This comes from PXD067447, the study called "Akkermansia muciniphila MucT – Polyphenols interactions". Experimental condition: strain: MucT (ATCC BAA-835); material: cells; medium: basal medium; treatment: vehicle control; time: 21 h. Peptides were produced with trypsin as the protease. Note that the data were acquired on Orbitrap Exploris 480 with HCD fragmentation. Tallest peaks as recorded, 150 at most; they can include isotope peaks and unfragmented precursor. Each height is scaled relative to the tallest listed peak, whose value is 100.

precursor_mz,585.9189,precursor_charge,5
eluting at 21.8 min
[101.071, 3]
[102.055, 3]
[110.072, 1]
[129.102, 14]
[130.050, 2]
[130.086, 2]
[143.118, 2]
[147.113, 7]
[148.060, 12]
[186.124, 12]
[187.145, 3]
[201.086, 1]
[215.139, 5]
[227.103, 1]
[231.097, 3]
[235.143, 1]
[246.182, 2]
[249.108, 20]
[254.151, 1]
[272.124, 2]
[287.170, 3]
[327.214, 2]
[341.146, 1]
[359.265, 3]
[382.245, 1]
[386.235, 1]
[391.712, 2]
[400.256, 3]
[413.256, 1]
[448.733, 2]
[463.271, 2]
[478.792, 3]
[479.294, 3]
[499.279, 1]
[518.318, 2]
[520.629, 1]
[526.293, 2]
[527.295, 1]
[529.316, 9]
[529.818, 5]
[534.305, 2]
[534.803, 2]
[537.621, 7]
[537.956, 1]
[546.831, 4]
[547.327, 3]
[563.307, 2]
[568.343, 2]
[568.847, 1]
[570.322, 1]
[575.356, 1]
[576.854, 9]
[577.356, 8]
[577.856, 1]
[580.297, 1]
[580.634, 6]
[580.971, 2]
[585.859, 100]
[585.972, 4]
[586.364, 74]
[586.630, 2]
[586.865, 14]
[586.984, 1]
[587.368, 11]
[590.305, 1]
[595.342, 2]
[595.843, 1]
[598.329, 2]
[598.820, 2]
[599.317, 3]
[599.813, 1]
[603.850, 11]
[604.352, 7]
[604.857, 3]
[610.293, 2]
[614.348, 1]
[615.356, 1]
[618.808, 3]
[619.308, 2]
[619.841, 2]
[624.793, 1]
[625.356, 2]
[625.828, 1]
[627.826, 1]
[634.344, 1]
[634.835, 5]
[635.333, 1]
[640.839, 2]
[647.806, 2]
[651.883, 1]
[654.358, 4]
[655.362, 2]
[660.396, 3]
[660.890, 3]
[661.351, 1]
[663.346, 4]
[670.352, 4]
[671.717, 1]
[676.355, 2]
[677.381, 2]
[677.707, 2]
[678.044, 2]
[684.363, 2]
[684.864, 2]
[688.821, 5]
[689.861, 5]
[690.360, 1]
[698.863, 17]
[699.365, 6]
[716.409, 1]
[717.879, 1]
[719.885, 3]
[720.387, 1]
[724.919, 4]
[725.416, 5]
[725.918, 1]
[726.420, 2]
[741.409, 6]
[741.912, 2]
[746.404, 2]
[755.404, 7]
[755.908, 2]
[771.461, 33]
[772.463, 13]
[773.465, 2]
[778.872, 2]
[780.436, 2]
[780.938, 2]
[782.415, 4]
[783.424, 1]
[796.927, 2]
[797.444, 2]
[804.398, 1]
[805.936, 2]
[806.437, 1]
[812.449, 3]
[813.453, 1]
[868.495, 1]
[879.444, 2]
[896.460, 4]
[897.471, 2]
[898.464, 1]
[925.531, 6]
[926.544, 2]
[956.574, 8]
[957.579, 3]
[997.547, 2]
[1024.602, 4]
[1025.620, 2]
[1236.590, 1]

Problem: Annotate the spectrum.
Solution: 147.113: y(1) +K; 575.356: y(5); 413.256: y(7)^2 +HI; 518.318: y(9)^2 +PI; 546.831: y(10)^2 +G; 603.850: y(11)^2 +N; 660.396: y(12)^2 +I; 724.919: y(13)^2 +E; 526.293: y(14)^3 +Q; 677.381: y(19)^3; 327.214: b(3) +AVR; 654.358: b(6) +PTE; 782.415: b(7) +Q; 391.712: b(7)^2; 896.460: b(8) +N; 448.733: b(8)^2; 1236.590: b(12); 618.808: b(12)^2; 129.102: y(1)-18; 130.086: y(1)-17; 595.342: y(11)-17^2; 651.883: y(12)-17^2; 716.409: y(13)-17^2; 780.436: y(14)-17^2; 254.151: b(5)-18^2; 879.444: b(8)-17; 610.293: b(12)-17^2; 143.118: a(2); 101.071: imm(Q); 102.055: imm(E); 110.072: imm(H); 547.327: y(10)^2+i; 595.843: y(11)-17^2+i; 604.352: y(11)^2+i; 604.857: y(11)^2+2i; 619.308: b(12)^2+i; 655.362: b(6)+i; 725.416: y(13)^2+i; 725.918: y(13)^2+2i; 726.420: y(13)^2+3i; 780.938: y(14)-17^2+i; 783.424: b(7)+i

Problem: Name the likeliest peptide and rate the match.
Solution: AVRPTEQNPEGGIQEINGPIHISNVKK (secure, 99%)
Probable second peptide in the scan: LTGKPLSDLVK, 2+, precursor 585.86. Ions: 215.139: b(2); 246.182: y(2); 359.265: y(3); 400.256: b(4); 771.461: y(7); 812.449: b(8); 925.531: b(9); 956.574: y(9); 1024.602: b(10)